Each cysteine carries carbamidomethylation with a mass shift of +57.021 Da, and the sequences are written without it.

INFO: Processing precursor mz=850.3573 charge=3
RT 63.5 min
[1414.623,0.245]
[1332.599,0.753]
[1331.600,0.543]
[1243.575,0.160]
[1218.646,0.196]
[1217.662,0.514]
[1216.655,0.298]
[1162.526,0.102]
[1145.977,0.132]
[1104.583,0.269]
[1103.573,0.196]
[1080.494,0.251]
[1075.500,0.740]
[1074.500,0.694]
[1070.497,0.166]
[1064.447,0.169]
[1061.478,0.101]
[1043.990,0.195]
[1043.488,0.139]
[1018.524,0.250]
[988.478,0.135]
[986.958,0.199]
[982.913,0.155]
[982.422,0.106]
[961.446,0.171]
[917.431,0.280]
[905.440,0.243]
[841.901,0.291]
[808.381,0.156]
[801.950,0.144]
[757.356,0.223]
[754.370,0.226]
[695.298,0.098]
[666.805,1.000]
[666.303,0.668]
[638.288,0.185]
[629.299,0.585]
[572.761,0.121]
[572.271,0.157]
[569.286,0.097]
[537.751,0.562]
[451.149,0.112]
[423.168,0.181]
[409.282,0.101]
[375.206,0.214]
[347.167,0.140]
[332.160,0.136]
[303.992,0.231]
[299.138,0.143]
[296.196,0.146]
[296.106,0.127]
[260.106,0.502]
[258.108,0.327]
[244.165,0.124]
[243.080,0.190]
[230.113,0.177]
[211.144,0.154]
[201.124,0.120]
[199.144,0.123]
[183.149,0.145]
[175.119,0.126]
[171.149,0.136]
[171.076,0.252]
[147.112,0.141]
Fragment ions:
ion	m/z
y1	147.112
b2	260.106
y3	375.206
b3	423.168
y5	569.286
y7	754.370
y13++	757.356
y8	917.431
y17++	982.422
y9	1080.494
y10	1243.575
y12	1414.623
Suggested sequence: VCYYYDGDVGNYYYGQGHPMK
Conf.: 99%
Other contenders: n/a
Modified residues: only the fixed ones
Calculated mass: 2548.0464 Da
Share of listed intensity explained: 16%
Bonds covered: 12 of 20
From protein: Histone deacetylase 1 (HDAC1, Q32PJ8)
Position in protein: 11-31
Species: Bos taurus
Precursor neutral mass: 2548.050 Da

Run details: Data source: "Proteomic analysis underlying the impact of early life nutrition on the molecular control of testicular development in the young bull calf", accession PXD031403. Species sampled: Bos taurus. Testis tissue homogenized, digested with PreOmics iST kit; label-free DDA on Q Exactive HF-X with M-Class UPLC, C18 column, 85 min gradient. Sample conditions: material: testes parenchyma. Protein cleavage by trypsin. Which fragmentation method? HCD.